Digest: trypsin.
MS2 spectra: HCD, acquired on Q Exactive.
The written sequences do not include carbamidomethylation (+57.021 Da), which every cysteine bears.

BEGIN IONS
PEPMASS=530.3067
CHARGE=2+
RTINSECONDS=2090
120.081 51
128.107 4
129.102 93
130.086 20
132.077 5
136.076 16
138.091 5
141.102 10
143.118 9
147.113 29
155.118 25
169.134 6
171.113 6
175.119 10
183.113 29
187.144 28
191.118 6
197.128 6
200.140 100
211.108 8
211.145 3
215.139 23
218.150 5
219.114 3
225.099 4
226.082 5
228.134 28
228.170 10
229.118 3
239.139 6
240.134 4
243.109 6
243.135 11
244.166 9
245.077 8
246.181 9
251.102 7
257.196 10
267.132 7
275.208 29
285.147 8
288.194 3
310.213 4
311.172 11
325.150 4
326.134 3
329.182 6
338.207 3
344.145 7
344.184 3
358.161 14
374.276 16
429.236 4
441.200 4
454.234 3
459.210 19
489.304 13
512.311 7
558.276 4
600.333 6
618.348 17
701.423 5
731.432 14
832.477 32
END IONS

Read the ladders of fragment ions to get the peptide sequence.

The uncharged mass of the precursor at m/z 530.3067 (2+) is 1058.599 Da.

For the y series, read from the C-terminus and start from water plus a proton (19.018):
y1 147.113: +128.095 = K
y2 275.208: +128.095 = K
y3 374.276: +99.068 = V
y4 489.304: +115.028 = D
y5 618.348: +129.044 = E
y6 731.432: +113.084 = L/I
y7 832.477: +101.045 = T
Gap between the last y ion and the whole peptide (MH+): 227.13 = a gap that may be A + R, or L/I + N, or Q + V (this step gives no order)

b series, N-terminal residue first, counted from a proton (1.007):
b2 228.134: +227.127 = a gap that may be A + R, or L/I + N, or Q + V (this step gives no order)
b3 329.182: +101.048 = T

Combined: [gap 227.127]TLEDVKK. These steps give only the mass of each gap. L = Leu or Ile.

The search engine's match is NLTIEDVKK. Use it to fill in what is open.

The gap of 227.127 is NL, calculated 227.127.
Its calculated mass is 1058.597 Da, and the precursor gives 1058.599.

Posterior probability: 0.99
Peaks accounted for: 129.10 = y1-H2O, 130.09 = y1-NH3, 147.11 = y1, 200.14 = a2, 211.11 = b2-NH3, 228.13 = b2, 257.20 = y2-H2O, 275.21 = y2, 311.17 = b3-H2O, 326.13 = internal-EDV-H2O, 329.18 = b3, 344.15 = internal-EDV, 344.18 = internal-TIE, 358.16 = internal-IED, 374.28 = y3, 459.21 = internal-TIED, 489.30 = y4, 600.33 = y5-H2O, 618.35 = y5, 731.43 = y6, 832.48 = y7